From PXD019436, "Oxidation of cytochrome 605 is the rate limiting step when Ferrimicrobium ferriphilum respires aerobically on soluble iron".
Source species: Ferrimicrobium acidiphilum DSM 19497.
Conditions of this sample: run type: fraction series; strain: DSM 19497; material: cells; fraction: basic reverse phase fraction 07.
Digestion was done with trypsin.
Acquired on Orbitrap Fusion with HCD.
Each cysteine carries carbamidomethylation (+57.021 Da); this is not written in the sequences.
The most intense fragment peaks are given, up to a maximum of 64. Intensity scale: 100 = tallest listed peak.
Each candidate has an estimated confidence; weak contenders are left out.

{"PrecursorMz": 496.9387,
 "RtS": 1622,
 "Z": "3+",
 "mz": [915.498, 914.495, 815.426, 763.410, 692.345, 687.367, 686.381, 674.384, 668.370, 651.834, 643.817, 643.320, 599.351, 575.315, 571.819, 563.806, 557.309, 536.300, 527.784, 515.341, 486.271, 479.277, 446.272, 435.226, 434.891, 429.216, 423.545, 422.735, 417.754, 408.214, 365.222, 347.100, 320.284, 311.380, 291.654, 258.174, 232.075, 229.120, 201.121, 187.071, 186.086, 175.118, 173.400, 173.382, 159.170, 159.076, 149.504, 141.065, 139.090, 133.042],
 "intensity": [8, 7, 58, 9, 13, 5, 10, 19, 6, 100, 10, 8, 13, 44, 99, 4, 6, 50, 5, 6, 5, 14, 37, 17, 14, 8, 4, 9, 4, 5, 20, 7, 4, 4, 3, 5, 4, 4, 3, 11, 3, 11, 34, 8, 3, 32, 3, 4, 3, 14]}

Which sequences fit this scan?
VRETLSEVEGTLR
Estimated confidence: very high

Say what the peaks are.
y1 +R	175.12
y4 +GTL	446.27
y5 +E	575.32
y6 +V	674.38
b4	486.27
b5 +L	599.35
b6 +S	686.38
b7 +E	815.43
b7^2+	408.21
b8 +V	914.50
y5-18	557.31
b6-18	668.37
b8 iso1	915.50

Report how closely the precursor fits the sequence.
Referenced to the computed m/z of 496.9387, the error is -0.1 ppm.